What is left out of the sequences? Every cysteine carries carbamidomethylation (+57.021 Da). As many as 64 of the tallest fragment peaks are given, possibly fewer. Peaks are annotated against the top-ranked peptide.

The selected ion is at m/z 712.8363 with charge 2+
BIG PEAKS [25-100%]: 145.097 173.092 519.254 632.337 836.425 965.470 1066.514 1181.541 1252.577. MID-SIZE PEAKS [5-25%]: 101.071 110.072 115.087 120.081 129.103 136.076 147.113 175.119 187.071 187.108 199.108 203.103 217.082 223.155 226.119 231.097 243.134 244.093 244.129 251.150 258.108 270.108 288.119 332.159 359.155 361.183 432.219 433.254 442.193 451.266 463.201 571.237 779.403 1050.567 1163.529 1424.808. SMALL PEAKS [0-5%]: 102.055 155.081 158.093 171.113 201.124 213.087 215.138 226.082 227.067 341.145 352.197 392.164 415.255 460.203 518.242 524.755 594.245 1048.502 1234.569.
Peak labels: immonium E (102.055), immonium F (120.081), a2 (145.097), b2-H2O (155.081), y1-NH3 (158.093), b2 (173.092), y1 (175.119), AD internal (187.071), LS internal (201.124), TE-CO internal (203.103), TE-H2O internal (213.087), DT internal (217.082), b3-H2O (226.119), TE internal (231.097), b3 (244.129), AAD internal (258.108), ADT-H2O internal (270.108), ADT internal (288.119), b4-H2O (341.145), b4 (359.155), y3 (361.183), y4 (432.219), b5-H2O (442.193), b5 (460.203), y5 (519.254), y10-H2O^2+ (524.755), b6-H2O (571.237), y6 (632.337), y7 (779.403), y8 (836.425), y9 (965.470), y10-H2O (1048.502), y10 (1066.514), y11-H2O (1163.529), y11 (1181.541), y12-H2O (1234.569), y12 (1252.577)
Candidate: TAADTEGFLSAGER (high)
Modified residues: none; Elemental formula: C59H93N17O24; Calculated mass: 1423.6579 Da; Cleavages seen: 11 of 13; Protein: Uncharacterized protein (NEMVEDRAFT_v1g240898, A7RV51); Neutral mass: 1423.658 Da; Residues the ladder does not order: T1-A2, G12-E13

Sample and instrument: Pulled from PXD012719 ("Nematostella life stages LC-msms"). Species sampled: Nematostella vectensis. Digest: trypsin. The data come from Q Exactive. Peaks come from MaxQuant's processed lists, in which most multiply charged fragments are given as 1+.